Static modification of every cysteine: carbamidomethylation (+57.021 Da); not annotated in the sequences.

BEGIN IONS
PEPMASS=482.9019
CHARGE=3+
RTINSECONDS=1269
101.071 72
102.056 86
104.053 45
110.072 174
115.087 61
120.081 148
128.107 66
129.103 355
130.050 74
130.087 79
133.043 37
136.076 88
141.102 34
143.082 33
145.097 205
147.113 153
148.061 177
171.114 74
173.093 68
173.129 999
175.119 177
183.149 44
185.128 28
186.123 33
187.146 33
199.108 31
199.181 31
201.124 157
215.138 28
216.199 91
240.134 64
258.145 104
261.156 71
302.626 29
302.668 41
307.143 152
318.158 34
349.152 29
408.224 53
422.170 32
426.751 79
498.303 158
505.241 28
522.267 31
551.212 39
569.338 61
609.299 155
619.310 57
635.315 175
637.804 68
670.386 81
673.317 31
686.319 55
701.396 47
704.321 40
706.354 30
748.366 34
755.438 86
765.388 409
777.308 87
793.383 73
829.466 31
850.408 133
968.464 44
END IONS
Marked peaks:
102.056  immonium E
129.103  y(1)-H2O
130.087  y(1)-NH3
133.043  immonium C(cam)
145.097  a(2)
147.113  y(1)
173.093  b(2)
307.143  y(2)
422.170  y(3)
551.212  y(4)
637.804  y(10)²⁺
670.386  b(6)
673.317  y(11)²⁺
777.308  y(6)
Candidate peptides:
- TALRIDPEEDCK (99%)
PTMs: only the fixed ones
Molecular formula: C59H99N17O23S
Error: +1.3 ppm
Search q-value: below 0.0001
From protein: Thyroid hormone receptor interactor 10 (EmuJ_000125900, A0A087VYS2)
Position in protein: 258-269
Organism: Echinococcus multilocularis
Order taken from the database: L3-D6, P7-E8
Probably mixed in: IGSAPTFDR [z=2] - b(2) 171.114, y(1) 175.119, b(3) 258.145, y(5) 635.315, y(6) 706.354, y(7) 793.383, y(8) 850.408

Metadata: The sample was taken from Echinococcus multilocularis. The sample: material: metacestode vesicle tissue; method: nanoLC C18, Q Exactive, data-dependent label-free. For digestion, trypsin was used. Tandem mass spectra were obtained by HCD.